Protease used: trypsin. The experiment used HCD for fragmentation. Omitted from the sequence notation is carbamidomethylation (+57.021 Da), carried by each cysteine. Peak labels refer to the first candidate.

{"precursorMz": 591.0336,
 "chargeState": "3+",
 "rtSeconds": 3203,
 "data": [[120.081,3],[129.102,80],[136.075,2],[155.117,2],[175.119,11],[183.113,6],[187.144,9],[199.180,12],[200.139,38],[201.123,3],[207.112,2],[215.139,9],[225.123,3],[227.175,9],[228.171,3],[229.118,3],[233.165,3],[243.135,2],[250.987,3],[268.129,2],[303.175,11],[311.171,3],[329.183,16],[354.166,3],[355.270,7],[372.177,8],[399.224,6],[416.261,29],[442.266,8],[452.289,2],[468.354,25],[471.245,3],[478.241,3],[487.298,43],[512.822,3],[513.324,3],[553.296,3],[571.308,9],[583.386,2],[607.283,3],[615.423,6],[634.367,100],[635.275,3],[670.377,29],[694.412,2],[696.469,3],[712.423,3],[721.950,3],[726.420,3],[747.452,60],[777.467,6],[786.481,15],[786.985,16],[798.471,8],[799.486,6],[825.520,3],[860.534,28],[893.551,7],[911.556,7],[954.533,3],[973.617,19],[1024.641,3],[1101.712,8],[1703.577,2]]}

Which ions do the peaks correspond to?
120.08 F immonium | 175.12 y1 | 183.11 b2-NH3 | 199.18 internal-LL-CO | 200.14 b2 | 201.12 internal-EV-CO | 215.14 internal-EI-CO | 225.12 internal-EI-H2O | 227.18 internal-LL | 228.17 internal-VK | 229.12 internal-EV | 243.14 internal-EI | 303.18 y2 | 311.17 b3-H2O | 329.18 b3 | 354.17 internal-EIE-H2O | 355.27 internal-KLL | 372.18 internal-EIE | 416.26 y3 | 442.27 b4 | 468.35 internal-KLLL | 471.25 internal-EIEV | 487.30 y4 | 512.82 b9 2+ | 513.32 b9 2+ 13C | 553.30 b5-H2O | 571.31 b5 | 634.37 y5 | 670.38 b6 | 747.45 y6 | 777.47 y13-H2O 2+ | 786.48 y13 2+ | 786.99 y13 2+ 13C | 798.47 b7 | 860.53 y7 | 893.55 b8-H2O | 911.56 b8 | 973.62 y8 | 1024.64 b9 | 1101.71 y9

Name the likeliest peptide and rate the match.
AKEIEVKLLLFAIQR (0.99)

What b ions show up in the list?
b2, b3, b4, b5, b6, b7, b8 and b9.

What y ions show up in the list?
y1, y2, y3, y4, y5, y6, y7, y8, y9 and y13.

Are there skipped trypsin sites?
missed=2; after K2 and K7.